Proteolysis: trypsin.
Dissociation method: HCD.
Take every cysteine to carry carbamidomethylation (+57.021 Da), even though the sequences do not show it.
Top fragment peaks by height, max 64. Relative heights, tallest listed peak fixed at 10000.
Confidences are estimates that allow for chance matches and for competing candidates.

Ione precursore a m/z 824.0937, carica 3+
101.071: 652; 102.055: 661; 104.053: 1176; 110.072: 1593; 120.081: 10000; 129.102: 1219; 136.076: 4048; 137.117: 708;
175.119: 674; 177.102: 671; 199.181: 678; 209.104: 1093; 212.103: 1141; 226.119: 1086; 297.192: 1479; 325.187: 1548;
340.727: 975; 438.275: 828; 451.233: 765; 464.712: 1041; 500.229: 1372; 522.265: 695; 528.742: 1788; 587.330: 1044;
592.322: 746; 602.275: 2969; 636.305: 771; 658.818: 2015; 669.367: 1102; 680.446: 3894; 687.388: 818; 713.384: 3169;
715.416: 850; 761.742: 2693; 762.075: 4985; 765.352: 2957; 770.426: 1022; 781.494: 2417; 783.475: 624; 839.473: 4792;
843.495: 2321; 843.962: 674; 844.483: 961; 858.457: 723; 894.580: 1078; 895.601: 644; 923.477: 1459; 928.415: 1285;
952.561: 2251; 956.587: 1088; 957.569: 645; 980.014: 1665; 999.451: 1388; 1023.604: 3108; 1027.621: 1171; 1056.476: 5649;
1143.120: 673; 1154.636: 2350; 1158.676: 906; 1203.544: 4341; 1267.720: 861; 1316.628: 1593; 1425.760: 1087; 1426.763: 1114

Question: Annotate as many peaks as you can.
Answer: 102.055 is imm E, 104.053 is imm M, 110.072 is imm H, 120.081 is imm F, 129.102 is y1-H2O, 136.076 is imm Y, 209.104 is b2, 226.119 is b4++, 451.233 is b4, 464.712 is b8++, 500.229 is b9++, 522.265 is b5, 528.742 is b10++, 602.275 is b11++, 636.305 is b6, 658.818 is b12++, 669.367 is y6, 765.352 is b7, 839.473 is y8, 928.415 is b8, 952.561 is y9, 999.451 is b9, 1023.604 is y10, 1056.476 is b10, 1154.636 is y11, 1203.544 is b11, 1267.720 is y12, 1316.628 is b12

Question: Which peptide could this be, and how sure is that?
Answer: HAELANEYAGFLMALGLNGHLTK, probability 99%

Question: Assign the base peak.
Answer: The identity of the m/z 120.081 peak is imm F: the immonium ion of phenylalanine.